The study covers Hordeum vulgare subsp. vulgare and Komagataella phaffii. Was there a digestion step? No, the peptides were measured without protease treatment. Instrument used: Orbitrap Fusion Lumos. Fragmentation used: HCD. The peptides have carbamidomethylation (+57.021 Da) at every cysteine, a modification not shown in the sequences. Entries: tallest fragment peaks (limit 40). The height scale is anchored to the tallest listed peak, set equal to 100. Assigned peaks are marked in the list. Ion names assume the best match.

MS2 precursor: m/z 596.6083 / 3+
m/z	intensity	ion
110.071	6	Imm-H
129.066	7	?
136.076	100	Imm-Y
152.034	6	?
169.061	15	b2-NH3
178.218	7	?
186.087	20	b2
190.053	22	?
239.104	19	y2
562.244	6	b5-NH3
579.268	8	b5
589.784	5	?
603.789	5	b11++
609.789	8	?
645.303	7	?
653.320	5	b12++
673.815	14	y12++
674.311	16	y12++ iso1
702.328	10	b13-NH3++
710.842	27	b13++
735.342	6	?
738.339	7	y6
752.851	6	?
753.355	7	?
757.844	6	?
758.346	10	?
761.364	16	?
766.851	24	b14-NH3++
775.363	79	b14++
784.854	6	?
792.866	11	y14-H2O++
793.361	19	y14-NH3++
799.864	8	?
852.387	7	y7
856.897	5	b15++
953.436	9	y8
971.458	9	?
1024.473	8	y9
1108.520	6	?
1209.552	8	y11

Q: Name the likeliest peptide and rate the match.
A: GQQQHGQATNRVDEYG
Probability: 99%

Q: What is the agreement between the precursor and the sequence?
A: Referenced to the computed m/z of 596.6067, the error is +2.7 ppm.

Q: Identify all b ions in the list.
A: b2, b5, b11, b12, b13, b14 and b15.

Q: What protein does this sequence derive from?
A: Dehydrin 7 (Dhn7, T1TD43, Hordeum vulgare), residues 5 to 20 (not unique: other genes encoding it, 1).